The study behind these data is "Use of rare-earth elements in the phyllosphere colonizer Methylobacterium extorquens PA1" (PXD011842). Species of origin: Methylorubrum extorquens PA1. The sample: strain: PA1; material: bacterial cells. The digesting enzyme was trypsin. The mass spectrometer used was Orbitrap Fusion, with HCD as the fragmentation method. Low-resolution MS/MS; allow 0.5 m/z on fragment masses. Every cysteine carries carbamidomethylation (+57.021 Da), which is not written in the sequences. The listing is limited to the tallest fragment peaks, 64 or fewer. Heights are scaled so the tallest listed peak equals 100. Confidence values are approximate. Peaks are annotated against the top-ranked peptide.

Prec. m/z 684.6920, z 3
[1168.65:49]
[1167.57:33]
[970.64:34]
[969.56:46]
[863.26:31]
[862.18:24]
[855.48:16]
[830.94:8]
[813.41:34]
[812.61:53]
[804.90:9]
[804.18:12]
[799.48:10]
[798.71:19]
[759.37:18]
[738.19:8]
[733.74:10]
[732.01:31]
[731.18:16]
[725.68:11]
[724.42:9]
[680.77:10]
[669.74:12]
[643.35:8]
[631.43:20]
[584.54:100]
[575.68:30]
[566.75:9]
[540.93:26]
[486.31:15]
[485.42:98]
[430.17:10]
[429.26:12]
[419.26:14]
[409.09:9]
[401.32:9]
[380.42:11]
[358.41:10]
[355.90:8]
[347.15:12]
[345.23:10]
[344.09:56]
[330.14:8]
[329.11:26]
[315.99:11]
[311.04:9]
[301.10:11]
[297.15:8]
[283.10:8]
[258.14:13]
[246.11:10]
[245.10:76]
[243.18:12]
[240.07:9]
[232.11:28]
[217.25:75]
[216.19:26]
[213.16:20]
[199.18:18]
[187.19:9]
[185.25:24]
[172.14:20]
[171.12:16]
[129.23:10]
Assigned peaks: 584.54 is y11^2, 485.42 is y9^2, 245.10 is b2, 217.25 is a2, 344.09 is b3, 969.56 is y9, 970.64 is y9 isotope, 1167.57 is y11, 232.11 is y2, 329.11 is y3-18, 798.71 is y15^2, 759.37 is y7, 347.15 is y3, 429.26 is a4, 733.74 is y14^2
Possible sequences:
* MIVIEEGLPTPLGAHFDGR: 0.99
Intensity explained: 45%